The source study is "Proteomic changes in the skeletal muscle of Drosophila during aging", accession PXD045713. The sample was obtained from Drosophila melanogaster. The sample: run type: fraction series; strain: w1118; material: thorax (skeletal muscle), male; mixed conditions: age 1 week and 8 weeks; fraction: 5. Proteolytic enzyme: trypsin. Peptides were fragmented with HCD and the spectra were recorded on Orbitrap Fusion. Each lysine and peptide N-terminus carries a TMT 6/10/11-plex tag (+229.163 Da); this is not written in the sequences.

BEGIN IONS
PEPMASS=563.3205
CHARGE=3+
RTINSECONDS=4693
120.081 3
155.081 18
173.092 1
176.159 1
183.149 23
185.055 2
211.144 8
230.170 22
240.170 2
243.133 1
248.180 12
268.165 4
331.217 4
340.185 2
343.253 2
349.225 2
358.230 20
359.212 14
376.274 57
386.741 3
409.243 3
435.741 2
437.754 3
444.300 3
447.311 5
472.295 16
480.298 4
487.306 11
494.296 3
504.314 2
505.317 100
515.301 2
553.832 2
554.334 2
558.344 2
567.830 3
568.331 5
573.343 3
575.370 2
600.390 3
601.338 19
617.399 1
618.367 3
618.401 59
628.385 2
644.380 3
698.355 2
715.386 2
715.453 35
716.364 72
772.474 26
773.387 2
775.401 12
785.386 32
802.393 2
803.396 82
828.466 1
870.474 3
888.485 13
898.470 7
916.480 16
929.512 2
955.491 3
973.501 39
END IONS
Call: ELEDSLGPLEK
Conf.: 99%
Modified residues: only the fixed ones | Elemental formula: C69[13C]8H128N14[15N]2O25 | Bond coverage: 10 of 10 | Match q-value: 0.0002 | Protein: Nuclear pore glycoprotein p62 (Nup62, Q7JXF5) | Protein positions: 284-294 | Neutral mass: 1686.940 Da | Order not shown by the fragments: none
Labelled peaks:
  155.081 internal GP
  183.149 internal PL-CO
  211.144 internal PL
  230.170 whole tag
  243.133 internal LE
  268.165 internal LGP
  331.217 a1
  340.185 internal PLE
  349.225 y4-H2O 2+
  358.230 y4 2+
  359.212 b1
  376.274 y1
  386.741 y5 2+
  444.300 a2
  472.295 b2
  487.306 y2-H2O
  505.317 y2
  573.343 a3
  600.390 y3-H2O
  601.338 b3
  618.401 y3
  698.355 b4-H2O
  715.453 y4
  716.364 b4
  772.474 y5
  775.401 a5
  785.386 b5-H2O
  803.396 b5
  888.485 a6
  898.470 b6-H2O
  916.480 b6
  955.491 b7-H2O
  973.501 b7